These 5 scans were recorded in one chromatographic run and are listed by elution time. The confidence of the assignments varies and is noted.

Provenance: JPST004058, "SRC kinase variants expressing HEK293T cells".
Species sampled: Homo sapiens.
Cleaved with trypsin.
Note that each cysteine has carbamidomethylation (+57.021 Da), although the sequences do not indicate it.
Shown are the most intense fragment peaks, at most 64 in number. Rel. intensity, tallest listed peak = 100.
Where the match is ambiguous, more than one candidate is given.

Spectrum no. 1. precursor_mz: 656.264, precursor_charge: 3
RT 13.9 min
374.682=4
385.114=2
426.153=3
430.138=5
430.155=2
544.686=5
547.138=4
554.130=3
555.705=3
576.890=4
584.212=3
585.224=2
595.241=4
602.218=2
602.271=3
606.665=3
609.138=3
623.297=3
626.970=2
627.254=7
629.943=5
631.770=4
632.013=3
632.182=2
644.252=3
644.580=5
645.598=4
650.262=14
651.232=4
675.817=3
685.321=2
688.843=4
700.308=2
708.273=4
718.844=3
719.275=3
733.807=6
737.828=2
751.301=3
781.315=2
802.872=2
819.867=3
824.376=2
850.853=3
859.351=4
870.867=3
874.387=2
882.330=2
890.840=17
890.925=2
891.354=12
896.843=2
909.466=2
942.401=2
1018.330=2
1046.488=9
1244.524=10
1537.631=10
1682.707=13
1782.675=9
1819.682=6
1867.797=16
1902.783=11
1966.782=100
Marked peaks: [(1966.782, "prec"), (890.840, "y(14)^2"), (650.262, "prec-H2O^3"), (1682.707, "y(14)-H3PO4"), (1537.631, "y(13)"), (1046.488, "y(8)"), (627.254, "y(15)^3"), (733.807, "y(12)^2"), (430.138, "b(3)"), (651.232, "b(11)^2"), (584.212, "b(5)-H2O"), (602.218, "b(5)"), (882.330, "y(14)-NH3^2")]
First choice: SVY(+79.97)ATM(+15.99)GDHENRS(+79.97)PVK
Estimated confidence: 90%
Monoisotopic mass: 1965.7693 Da
Explained intensity: 50%
From protein: Msx2-interacting protein (SPEN, Q96T58)
Position in protein: 1906-1921

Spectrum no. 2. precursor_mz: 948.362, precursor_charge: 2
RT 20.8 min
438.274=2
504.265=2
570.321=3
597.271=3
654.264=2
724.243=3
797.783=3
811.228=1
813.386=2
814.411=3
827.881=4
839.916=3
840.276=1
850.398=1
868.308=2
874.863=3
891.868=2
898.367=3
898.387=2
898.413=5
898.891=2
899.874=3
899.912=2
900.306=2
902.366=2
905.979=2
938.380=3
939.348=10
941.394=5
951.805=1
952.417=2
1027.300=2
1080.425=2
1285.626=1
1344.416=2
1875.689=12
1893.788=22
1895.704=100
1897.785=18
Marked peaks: [(1895.704, "prec"), (939.348, "prec-H2O^2"), (724.243, "b(5)"), (814.411, "y(7)"), (438.274, "y(4)"), (1344.416, "b(9)")]
First choice: YNQT(+79.97)HY(+79.97)DFDNPPPK
Estimated confidence: 55%
Lower-ranked matches: Y(+79.97)NQTHY(+79.97)DFDNPPPK - 35%
From protein: Splicing factor Cactin (CACTIN, Q8WUQ7)
Position in protein: 658-671

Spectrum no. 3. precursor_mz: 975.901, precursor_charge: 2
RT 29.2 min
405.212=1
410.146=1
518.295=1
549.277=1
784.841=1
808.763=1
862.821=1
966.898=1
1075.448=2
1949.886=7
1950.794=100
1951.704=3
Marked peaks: [(1950.794, "prec"), (1075.448, "b(8)"), (518.295, "y(4)"), (966.898, "prec-H2O^2"), (405.212, "y(3)")]
First choice: KVYENY(+79.97)PTY(+79.97)DLTER
Estimated confidence: 35%
Lower-ranked matches: KVY(+79.97)ENYPTY(+79.97)DLTER - 15%; another sequence or form - 50%

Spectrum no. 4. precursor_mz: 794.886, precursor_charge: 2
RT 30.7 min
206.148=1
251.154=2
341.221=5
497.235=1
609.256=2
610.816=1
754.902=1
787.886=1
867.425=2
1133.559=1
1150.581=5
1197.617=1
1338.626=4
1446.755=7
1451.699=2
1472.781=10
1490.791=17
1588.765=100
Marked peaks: [(1588.765, "prec"), (1150.581, "b(11)-H3PO4"), (341.221, "y(3)"), (1338.626, "y(12)"), (1451.699, "y(13)"), (867.425, "b(8)"), (609.256, "y(5)"), (251.154, "b(2)")]
First choice: HLAESESLLTS(+79.97)PPK
Estimated confidence: 75%
Lower-ranked matches: HLAESESLLT(+79.97)SPPK - 10%
From protein: E3 ubiquitin-protein ligase TRIP12 (TRIP12, Q14669)
Position in protein: 932-945

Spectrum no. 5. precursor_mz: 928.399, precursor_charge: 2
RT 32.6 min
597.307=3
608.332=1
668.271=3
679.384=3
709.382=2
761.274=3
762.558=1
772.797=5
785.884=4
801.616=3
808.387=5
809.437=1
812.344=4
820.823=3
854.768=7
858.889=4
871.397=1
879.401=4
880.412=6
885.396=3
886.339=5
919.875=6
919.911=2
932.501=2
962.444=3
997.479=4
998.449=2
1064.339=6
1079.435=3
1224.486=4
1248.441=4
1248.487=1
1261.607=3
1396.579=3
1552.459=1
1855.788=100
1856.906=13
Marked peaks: [(1855.788, "prec"), (919.875, "prec-NH3^2"), (1064.339, "b(8)"), (879.401, "prec-H3PO4^2"), (1248.441, "b(10)"), (1079.435, "b(9)-H3PO4"), (679.384, "y(6)"), (608.332, "y(5)")]
First choice: AYHNS(+79.97)PAY(+79.97)LAYINAK
Estimated confidence: 30%
Lower-ranked matches: AY(+79.97)HNS(+79.97)PAYLAYINAK - 30%; another sequence or form - 40%